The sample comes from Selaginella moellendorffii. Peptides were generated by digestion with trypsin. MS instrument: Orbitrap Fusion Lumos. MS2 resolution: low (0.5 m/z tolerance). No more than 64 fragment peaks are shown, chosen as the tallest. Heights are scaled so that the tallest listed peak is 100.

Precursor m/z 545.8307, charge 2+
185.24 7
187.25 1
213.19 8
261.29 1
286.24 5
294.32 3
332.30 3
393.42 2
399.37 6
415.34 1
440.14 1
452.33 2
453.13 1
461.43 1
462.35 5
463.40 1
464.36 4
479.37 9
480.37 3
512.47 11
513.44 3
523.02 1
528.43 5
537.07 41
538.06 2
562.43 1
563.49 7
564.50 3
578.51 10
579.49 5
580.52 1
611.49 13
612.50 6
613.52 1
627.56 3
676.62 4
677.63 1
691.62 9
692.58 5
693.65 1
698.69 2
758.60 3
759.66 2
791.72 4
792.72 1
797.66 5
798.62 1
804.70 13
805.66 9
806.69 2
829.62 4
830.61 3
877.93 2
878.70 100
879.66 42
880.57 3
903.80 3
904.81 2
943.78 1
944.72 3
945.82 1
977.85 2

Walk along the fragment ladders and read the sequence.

The 2+ precursor at m/z 545.8307 corresponds to a neutral mass of 1089.647 Da.

y series from the C-terminal end, starting value H2O + H+ (19.018):
y2 294.32: +275.30 = possibly F + K/Q, or K/Q + M(+15.99) (order not shown)
y4 464.36: +170.04 = possibly A + V, or G + L/I (order not shown)
y5 563.49: +99.13 = V
y6 676.62: +113.13 = L/I
y7 791.72: +115.10 = D
y8 878.70: +86.98 = S
What is left from the last y ion to MH+: 211.95 = possibly D + P, or L/I + V (order not shown)

Reading the b ions from the N-terminus, with a proton (1.007) as the start:
b2 213.19: +212.18 = possibly D + P, or L/I + V (order not shown)
b? 528.43: +315.24 = possibly E + W (order not shown)
b? 627.56: +99.13 = V
b? 698.69: +71.13 = A
b? 797.66: +98.97 = V
b? 944.72: +147.06 = F
Taking water and the last b ion from MH+ leaves 127.92 = K/Q

Reading, N- to C-terminus: [212.18]SDLVAVF(K/Q) (unresolved stretches are given as masses). Any L could be I.

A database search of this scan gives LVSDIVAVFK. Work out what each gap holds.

212.18 = LV (calculated 212.152)
Peptide mass: 1089.643 Da (calculated).

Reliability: confident
Ions assigned:
| m/z | ion |
|---|---|
| 878.70 | y8 |
| 879.66 | y8 13C |
| 537.07 | precursor-H2O 2+ |
| 213.19 | b2 |
| 563.49 | y5 |
| 185.24 | a2 |
| 528.43 | b5 |
| 797.66 | b8 |
| 791.72 | y7 |
| 464.36 | y4 |
| 676.62 | y6 |
| 627.56 | b6 |
| 294.32 | y2 |
| 944.72 | b9 |
| 564.50 | y5 13C |
| 698.69 | b7 |
| 792.72 | y7 13C |
| 945.82 | b9 13C |
| 798.62 | b8 13C |
| 677.63 | y6 13C |